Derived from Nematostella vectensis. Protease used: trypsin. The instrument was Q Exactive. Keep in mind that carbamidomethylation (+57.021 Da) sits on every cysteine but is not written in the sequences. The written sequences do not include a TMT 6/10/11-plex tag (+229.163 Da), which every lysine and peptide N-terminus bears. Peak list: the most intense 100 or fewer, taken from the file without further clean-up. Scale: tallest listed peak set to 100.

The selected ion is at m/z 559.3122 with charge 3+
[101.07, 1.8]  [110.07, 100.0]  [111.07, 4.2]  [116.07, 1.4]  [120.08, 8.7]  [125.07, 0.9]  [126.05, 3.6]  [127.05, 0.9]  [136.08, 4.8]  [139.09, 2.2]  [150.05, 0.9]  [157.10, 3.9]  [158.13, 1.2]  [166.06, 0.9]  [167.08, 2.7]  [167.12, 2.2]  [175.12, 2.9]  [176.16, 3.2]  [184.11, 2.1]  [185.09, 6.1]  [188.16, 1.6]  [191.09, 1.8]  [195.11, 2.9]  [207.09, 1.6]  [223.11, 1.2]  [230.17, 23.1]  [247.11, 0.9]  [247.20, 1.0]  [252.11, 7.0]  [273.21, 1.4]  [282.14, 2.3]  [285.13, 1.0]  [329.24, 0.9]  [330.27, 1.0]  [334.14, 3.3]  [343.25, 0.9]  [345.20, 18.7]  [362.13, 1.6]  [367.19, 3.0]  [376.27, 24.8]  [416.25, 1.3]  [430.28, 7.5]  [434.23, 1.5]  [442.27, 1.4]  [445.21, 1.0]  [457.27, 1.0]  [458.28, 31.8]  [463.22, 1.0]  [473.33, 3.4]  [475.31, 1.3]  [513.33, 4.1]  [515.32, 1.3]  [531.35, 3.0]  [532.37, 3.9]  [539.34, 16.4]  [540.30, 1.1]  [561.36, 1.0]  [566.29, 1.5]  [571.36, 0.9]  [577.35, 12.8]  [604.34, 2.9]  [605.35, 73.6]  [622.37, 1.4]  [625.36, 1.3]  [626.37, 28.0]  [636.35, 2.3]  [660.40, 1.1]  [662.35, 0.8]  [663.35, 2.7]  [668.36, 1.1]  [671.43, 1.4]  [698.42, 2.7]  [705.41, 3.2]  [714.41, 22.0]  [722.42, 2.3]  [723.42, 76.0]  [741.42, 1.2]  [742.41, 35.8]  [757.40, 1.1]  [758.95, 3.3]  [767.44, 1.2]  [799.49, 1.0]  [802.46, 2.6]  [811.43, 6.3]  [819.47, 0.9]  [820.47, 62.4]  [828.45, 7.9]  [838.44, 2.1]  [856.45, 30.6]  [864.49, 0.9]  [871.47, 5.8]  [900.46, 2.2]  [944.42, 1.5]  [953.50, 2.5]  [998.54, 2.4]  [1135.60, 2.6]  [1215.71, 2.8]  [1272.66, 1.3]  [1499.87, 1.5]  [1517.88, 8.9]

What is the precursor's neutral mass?
That works out to 1674.915 Da: (m/z − 1.00728) × 3.

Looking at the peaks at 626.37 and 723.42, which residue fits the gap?
Gap of 97.05 observed, consistent with residue mass 97.05 for proline (P).

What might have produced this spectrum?
* DLFHNPPSYK (very strong, 99%)

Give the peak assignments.
110.07 = immonium H, 723.42 = y4+, 605.35 = b3+, 820.47 = y5+, 742.41 = b4+, 458.28 = b2+, 856.45 = b5+, 626.37 = y3+, 376.27 = y1+, 230.17 = tag ion, 714.41 = a4+, 345.20 = b1+, 539.34 = y2+, 577.35 = a3+, 120.08 = immonium F, 828.45 = a5+, 430.28 = a2+, 252.11 = HN internal, 185.09 = PS internal, 136.08 = immonium Y, 111.07 = immonium H isotope, 157.10 = PS-CO internal, 705.41 = y4-H2O+, 195.11 = PP internal, 167.08 = PS-H2O internal, 802.46 = y5-H2O+, 953.50 = b6+, 282.14 = PPS internal, 167.12 = PP-CO internal, 838.44 = b5-H2O+, 445.21 = PPSY internal, 285.13 = FH internal

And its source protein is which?
Apoptosis inhibitor 5 (NEMVEDRAFT_v1g148626, A7T783), residues 326 to 335.

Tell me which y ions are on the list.
y1, y2, y3, y4 and y5.

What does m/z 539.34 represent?
You are looking at y2+ at m/z 539.34, which corresponds to the last 2 residues (YK), charge 1+.